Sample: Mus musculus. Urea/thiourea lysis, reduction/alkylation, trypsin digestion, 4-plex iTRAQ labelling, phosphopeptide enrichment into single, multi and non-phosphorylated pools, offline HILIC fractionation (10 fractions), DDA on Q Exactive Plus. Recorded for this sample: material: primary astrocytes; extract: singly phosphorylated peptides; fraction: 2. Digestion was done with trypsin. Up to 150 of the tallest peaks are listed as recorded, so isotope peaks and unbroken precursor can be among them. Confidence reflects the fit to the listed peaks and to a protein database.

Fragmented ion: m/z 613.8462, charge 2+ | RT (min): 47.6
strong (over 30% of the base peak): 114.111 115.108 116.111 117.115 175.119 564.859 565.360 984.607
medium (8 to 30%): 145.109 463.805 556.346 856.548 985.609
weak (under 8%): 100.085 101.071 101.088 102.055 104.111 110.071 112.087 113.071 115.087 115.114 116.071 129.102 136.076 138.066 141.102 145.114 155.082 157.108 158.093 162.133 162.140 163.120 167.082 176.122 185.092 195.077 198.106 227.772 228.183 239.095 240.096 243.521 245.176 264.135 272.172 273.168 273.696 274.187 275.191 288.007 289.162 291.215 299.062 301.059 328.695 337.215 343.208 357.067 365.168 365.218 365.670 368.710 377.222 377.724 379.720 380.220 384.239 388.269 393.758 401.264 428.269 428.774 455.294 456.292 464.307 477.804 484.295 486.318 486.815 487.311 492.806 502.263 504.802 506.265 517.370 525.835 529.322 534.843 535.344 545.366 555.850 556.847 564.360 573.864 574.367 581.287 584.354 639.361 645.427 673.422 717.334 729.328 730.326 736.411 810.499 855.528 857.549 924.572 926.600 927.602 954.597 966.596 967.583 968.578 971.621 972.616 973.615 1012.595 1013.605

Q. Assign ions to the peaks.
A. y1 +R 175.119 | y2 +V 274.187 | b1 +[iTRAQ4plex]-Q 273.168 | b2 +K[iTRAQ4plex] 545.366 | b3 +Q 673.422 | b4++ +I 393.758 | y1-H2O 157.108 | y1-NH3 158.093 | y3-H3PO4 343.208 | y4-H3PO4 456.292 | y5-H3PO4 584.354 | y6-H3PO4 856.548 | y6-H3PO4++ 428.774 | b5-H3PO4 855.528 | b5-H3PO4++ 428.269 | b6-H3PO4 954.597 | b6-H3PO4++ 477.804 | a1 245.176 | a2 517.370 | a3 645.427 | prec-H3PO4++ 564.859 | internal K[iTRAQ4plex]Q 401.264 | Q immonium 101.071 | R-NH3 immonium 112.087 | intact tag 145.109 | reporter ion 114.111 | reporter ion 115.108 | reporter ion 115.114 | reporter ion 116.111 | reporter ion 117.115 | y1 13C 176.122 | y2 13C 275.191 | prec-H3PO4++ 13C 565.360 | y6-H3PO4 13C 857.549

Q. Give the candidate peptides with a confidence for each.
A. {"[iTRAQ4plex]-QK[iTRAQ4plex]QIS[Phospho]VR": 0.99}